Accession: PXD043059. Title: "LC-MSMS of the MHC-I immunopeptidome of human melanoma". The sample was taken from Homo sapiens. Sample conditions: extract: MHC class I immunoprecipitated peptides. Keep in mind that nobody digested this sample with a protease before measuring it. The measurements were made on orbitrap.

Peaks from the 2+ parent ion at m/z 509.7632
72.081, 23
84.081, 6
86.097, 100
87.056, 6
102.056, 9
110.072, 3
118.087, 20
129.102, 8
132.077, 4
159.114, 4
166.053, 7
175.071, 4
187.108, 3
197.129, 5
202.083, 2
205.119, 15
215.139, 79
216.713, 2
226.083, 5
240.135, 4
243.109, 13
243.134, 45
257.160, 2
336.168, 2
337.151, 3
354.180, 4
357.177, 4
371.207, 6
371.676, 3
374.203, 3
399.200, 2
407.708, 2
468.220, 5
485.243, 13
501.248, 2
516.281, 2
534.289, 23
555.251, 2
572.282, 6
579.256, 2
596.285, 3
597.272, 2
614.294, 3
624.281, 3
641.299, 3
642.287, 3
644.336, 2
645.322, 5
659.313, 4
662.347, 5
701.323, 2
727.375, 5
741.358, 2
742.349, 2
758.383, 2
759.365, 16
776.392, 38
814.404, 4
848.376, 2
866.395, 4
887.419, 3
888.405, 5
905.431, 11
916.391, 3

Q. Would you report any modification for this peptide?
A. Nope.

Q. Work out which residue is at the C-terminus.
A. Valine, symbol V.

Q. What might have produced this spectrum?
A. LENQKNSSV (almost certain)

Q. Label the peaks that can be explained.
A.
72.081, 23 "Imm-V"
84.081, 6 "Imm-K-NH3"
86.097, 100 "Imm-L/I"
87.056, 6 "Imm-N"
102.056, 9 "Imm-E"
110.072, 3 "n/a"
118.087, 20 "y1"
129.102, 8 "n/a"
132.077, 4 "n/a"
159.114, 4 "n/a"
166.053, 7 "n/a"
175.071, 4 "int SS"
187.108, 3 "y2-H2O"
197.129, 5 "n/a"
202.083, 2 "int NS"
205.119, 15 "y2"
215.139, 79 "a2"
216.713, 2 "n/a"
226.083, 5 "n/a"
240.135, 4 "n/a"
243.109, 13 "int NQ"
243.134, 45 "b2"
257.160, 2 "int QK"
336.168, 2 "n/a"
337.151, 3 "n/a"
354.180, 4 "n/a"
357.177, 4 "b3"
371.207, 6 "int NQK"
371.676, 3 "n/a"
374.203, 3 "n/a"
399.200, 2 "b7-NH3++"
407.708, 2 "b7++"
468.220, 5 "n/a"
485.243, 13 "b4"
501.248, 2 "precursor-NH3++"
516.281, 2 "y5-H2O"
534.289, 23 "y5"
555.251, 2 "n/a"
572.282, 6 "n/a"
579.256, 2 "n/a"
596.285, 3 "n/a"
597.272, 2 "n/a"
614.294, 3 "n/a"
624.281, 3 "n/a"
641.299, 3 "n/a"
642.287, 3 "n/a"
644.336, 2 "y6-H2O"
645.322, 5 "y6-NH3"
659.313, 4 "n/a"
662.347, 5 "y6"
701.323, 2 "n/a"
727.375, 5 "b6"
741.358, 2 "n/a"
742.349, 2 "n/a"
758.383, 2 "y7-H2O"
759.365, 16 "y7-NH3"
776.392, 38 "y7"
814.404, 4 "b7"
848.376, 2 "n/a"
866.395, 4 "n/a"
887.419, 3 "y8-H2O"
888.405, 5 "y8-NH3"
905.431, 11 "y8"
916.391, 3 "n/a"